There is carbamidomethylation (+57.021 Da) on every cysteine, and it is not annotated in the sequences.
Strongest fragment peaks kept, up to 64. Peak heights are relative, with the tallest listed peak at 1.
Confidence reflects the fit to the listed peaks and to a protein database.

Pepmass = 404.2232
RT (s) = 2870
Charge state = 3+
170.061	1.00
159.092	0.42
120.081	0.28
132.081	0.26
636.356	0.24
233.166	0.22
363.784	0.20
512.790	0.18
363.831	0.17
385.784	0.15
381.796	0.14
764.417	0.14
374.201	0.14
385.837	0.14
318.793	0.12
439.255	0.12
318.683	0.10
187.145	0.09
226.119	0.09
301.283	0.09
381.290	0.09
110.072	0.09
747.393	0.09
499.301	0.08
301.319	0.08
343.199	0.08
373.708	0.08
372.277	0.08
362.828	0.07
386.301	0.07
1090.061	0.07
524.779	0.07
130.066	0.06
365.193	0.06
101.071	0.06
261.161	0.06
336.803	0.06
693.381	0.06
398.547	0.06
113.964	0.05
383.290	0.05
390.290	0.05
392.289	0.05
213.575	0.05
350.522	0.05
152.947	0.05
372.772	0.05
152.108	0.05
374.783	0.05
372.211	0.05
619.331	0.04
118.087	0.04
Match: WFLQHRPQV
Reliability: 0.99
Modifications: none
Monoisotopic mass: 1209.6407 Da
Error: +5.8 ppm
Matched intensity: 34%
Cleavage: one end was not made by the enzyme
Stretches of unproven order: P7-Q8
Assigned peaks:
immonium Q: 101.07
immonium H: 110.07
y(1): 118.09
immonium F: 120.08
immonium W: 159.09
y(5)^2: 318.68
y(3): 343.20
y(6)-NH3^2: 374.20
precursor-NH3^3: 398.55
y(7)^2: 439.26
y(4): 499.30
y(8)^2: 512.79
y(5)-NH3: 619.33
y(5): 636.36
y(6)-NH3: 747.39
y(6): 764.42

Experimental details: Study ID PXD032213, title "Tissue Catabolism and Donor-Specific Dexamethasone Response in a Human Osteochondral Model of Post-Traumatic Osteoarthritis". Sample species: Homo sapiens. Sample details: material: articular cartilage; clinical group: normal (Collins grade 0-1); treatment: no treatment; time: 21 days culture; medium: low-glucose phenol red-free DMEM. Protease: trypsin. Precursors were fragmented using HCD; instrument: Q Exactive HF-X.